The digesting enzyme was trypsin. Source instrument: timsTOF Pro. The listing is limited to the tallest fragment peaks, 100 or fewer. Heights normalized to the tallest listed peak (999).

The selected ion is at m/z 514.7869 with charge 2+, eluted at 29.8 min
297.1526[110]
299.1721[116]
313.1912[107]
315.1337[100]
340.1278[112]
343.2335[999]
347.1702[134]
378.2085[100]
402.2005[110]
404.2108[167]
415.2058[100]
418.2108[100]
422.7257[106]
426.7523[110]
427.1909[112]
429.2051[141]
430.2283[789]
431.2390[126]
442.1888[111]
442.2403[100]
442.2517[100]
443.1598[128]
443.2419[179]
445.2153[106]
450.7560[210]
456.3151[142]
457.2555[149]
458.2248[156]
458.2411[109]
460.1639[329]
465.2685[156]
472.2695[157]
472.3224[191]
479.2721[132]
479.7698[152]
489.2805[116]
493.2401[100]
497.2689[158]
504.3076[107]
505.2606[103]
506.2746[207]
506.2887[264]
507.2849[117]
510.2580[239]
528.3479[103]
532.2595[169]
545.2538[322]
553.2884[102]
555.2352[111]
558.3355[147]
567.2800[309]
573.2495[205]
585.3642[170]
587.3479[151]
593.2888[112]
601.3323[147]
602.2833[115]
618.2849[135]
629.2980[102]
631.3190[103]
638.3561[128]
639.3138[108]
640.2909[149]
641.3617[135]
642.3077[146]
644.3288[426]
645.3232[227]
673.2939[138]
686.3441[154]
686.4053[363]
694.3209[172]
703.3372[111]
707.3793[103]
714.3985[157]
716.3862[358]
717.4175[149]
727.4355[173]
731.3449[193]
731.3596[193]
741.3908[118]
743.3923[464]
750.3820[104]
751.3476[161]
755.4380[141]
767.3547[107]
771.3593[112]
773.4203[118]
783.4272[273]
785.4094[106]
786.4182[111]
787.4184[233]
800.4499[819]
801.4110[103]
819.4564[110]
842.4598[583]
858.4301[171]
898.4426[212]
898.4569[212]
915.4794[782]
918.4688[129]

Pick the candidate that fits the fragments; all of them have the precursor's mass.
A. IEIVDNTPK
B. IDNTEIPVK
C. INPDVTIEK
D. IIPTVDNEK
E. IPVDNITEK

B
A count of matched b and y ions gives 3 for A, 9 for B, 2 for C, 2 for D and 2 for E.

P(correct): 0.99
What each peak is:
343.2335  y3
456.3151  y4
458.2248  internal NTEI
458.2411  y8^2
460.1639  internal DNTE
506.2746  prec-NH3^2
545.2538  a5
555.2352  b5-H2O
573.2495  b5
585.3642  y5
686.3441  b6
686.4053  y6
783.4272  y7-NH3
800.4499  y7
898.4569  y8-NH3
915.4794  y8